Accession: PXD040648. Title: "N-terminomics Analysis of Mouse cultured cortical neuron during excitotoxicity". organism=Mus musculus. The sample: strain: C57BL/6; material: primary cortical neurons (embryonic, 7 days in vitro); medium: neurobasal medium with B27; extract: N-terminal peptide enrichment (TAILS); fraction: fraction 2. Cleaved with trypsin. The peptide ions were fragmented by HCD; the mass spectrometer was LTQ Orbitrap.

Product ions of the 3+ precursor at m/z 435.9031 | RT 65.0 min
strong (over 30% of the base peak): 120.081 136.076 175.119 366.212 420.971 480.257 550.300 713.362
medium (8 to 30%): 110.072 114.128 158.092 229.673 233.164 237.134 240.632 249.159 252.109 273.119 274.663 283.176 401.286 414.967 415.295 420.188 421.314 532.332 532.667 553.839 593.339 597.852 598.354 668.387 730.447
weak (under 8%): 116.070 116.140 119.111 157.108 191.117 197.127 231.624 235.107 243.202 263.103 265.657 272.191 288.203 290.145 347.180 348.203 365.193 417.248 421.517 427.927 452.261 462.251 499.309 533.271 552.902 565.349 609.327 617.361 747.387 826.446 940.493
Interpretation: [Dimethyl]-TVHNLYLFDR [0.90]
PTMs: dimethylation on the N-terminus; Calculated mass: 1304.6877 Da; Error: -0.2 ppm; Intensity explained: 61%; Taxon: Mus musculus
Matched peaks:
m/z 175.12: y1
m/z 290.15: y2
m/z 550.30: y4
m/z 713.36: y5
m/z 826.45: y6
m/z 940.49: y7
m/z 366.21: b3
m/z 480.26: b4
m/z 240.63: b4++
m/z 593.34: b5
m/z 157.11: y1-H2O
m/z 158.09: y1-NH3
m/z 273.12: y2-NH3
m/z 420.19: y3-NH3
m/z 533.27: y4-NH3
m/z 348.20: b3-H2O
m/z 462.25: b4-H2O
m/z 231.62: b4-H2O++
m/z 452.26: a4
m/z 565.35: a5
m/z 235.11: internal-FD-CO
m/z 237.13: internal-VH
m/z 252.11: internal-HN
m/z 263.10: internal-FD
m/z 365.19: internal-HNL
m/z 110.07: H immonium
m/z 120.08: F immonium
m/z 136.08: Y immonium